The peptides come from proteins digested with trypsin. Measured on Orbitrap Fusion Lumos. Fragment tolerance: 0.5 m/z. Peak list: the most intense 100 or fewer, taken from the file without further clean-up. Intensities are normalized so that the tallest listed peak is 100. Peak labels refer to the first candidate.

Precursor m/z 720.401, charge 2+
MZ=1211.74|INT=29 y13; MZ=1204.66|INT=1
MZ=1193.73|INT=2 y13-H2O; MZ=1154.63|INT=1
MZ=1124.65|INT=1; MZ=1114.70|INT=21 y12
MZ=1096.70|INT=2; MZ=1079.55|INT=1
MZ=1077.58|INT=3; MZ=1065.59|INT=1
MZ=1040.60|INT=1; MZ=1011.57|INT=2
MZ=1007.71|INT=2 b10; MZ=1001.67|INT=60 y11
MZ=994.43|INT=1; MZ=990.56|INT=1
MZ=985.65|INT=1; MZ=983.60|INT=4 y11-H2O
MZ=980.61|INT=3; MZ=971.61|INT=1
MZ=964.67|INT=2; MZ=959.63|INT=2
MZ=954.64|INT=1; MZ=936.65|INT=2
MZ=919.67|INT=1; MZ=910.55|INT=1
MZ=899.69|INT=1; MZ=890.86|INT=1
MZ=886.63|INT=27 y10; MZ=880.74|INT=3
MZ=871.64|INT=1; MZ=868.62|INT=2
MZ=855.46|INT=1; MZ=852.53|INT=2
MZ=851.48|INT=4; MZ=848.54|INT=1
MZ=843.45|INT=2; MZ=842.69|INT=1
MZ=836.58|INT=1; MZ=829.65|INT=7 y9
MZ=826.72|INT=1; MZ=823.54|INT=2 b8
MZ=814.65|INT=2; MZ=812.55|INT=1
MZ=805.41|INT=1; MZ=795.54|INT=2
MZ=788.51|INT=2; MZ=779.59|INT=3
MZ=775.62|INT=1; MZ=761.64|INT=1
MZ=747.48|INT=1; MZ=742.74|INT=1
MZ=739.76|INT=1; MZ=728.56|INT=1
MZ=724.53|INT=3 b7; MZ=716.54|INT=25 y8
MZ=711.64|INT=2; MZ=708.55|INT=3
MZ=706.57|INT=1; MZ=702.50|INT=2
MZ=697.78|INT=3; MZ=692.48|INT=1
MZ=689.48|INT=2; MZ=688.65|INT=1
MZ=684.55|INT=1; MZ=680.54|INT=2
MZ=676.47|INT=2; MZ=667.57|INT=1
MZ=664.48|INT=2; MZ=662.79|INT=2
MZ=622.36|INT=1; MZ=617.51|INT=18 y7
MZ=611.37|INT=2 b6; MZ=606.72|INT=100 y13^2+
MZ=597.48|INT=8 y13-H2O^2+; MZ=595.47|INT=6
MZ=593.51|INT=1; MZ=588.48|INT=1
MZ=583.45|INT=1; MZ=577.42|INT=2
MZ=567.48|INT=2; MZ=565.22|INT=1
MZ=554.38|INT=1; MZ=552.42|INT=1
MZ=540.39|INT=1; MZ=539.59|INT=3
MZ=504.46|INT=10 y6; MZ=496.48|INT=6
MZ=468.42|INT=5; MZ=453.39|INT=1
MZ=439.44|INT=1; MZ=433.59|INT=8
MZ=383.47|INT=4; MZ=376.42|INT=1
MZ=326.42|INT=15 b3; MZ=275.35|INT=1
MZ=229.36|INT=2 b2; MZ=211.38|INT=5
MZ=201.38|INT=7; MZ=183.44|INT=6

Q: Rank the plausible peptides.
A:
1. DLPLDGLVLAGTGAK - strong

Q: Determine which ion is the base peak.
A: The ion y13^2+ gives the peak at m/z 606.72; it corresponds to the last 13 residues (PLDGLVLAGTGAK), charge 2+.

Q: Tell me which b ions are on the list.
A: b2, b3, b6, b7, b8 and b10.

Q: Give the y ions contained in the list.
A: y6, y7, y8, y9, y10, y11, y12 and y13.

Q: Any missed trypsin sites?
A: None present.